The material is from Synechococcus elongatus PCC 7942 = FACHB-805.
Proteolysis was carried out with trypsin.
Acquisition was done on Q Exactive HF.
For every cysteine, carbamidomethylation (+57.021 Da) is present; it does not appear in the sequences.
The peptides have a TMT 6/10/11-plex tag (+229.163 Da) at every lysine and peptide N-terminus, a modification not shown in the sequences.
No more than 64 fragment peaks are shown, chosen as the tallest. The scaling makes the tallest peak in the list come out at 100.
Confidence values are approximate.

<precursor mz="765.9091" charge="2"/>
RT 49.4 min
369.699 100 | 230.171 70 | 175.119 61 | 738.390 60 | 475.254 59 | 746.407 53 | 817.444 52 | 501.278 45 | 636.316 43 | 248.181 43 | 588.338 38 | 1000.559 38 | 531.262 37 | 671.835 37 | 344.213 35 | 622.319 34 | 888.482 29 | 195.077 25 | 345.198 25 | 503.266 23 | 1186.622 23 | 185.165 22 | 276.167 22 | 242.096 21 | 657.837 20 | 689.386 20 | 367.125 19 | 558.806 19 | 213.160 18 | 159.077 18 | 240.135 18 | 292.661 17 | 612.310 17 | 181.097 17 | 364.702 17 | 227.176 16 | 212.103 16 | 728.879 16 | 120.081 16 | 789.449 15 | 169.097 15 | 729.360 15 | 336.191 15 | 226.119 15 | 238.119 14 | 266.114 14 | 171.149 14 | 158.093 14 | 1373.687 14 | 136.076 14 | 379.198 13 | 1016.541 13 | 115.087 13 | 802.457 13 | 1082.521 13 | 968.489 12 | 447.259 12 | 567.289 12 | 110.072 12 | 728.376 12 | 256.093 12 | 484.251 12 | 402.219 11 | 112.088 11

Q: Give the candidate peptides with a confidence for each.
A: DGEPTPAAIGFAR
Confidence: 0.99

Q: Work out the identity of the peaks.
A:
imm R-17	112.088
imm F	120.081
y1-17	158.093
y1	175.119
cleaved tag	230.171
b1	345.198
b2	402.219
a3	503.266
b3	531.262
b5	729.360
y8	802.457
b8	968.489
y10	1000.559
y12	1186.622